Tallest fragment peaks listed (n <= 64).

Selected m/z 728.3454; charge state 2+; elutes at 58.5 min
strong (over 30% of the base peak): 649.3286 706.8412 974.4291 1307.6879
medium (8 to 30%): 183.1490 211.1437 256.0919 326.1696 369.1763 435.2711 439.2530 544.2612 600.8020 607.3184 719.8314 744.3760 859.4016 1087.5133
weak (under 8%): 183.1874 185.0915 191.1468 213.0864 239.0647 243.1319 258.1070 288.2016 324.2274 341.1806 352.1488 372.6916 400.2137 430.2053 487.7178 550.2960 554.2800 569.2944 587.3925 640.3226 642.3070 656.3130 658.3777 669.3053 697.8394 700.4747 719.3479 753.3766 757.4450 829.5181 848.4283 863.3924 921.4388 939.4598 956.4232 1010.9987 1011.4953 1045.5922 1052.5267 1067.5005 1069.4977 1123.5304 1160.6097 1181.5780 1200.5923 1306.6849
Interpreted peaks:
  288.2016 y2
  435.2711 y3
  550.2960 y4
  607.3184 y5
  744.3760 y6
  372.6916 y6^2+
  859.4016 y7
  430.2053 y7^2+
  974.4291 y8
  487.7178 y8^2+
  1087.5133 y9
  544.2612 y9^2+
  1200.5923 y10
  600.8020 y10^2+
  649.3286 y11^2+
  256.0919 b2
  369.1763 b3
  956.4232 y8-18
  1069.4977 y9-18
  640.3226 y11-18^2+
  341.1806 a3
  719.8314 p-17^2+
  183.1490 internal PL-28
  211.1437 internal PL
  324.2274 internal PLL
  439.2530 internal PLLD
  554.2800 internal PLLDD
Candidate: [Carbamyl]-DPLLDDHGDFIR (prob. 0.99)
Modified residues: carbamylation on the N-terminus
Cleavages seen: 10 of 11
Neutral mass: 1454.676 Da
Stretches of unproven order: I11-R12

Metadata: The sample analysed here came from Homo sapiens. Experimental condition: strain: BT-474; material: cultured breast cancer cells; extract: full proteome, hydrophilic strong anion exchange fractionation; fraction: 21. Protein digestion was performed with trypsin. The experiment used HCD for fragmentation.